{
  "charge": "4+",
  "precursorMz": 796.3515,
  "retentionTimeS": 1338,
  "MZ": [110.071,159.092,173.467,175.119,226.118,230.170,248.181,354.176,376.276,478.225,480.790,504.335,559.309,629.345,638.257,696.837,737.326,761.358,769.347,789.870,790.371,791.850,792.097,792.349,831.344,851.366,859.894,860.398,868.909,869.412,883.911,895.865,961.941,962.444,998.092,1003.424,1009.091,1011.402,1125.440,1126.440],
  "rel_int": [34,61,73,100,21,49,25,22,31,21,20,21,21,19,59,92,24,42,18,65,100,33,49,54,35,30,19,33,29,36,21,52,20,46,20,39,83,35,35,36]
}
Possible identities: no confident match
Neutral mass: 3181.377 Da

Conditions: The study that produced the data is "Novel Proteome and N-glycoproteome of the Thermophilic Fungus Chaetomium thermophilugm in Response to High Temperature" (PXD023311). In terms of species, the sample is from Thermochaetoides thermophila. The protease here was trypsin. MS2 spectra: HCD, acquired on Q Exactive Plus.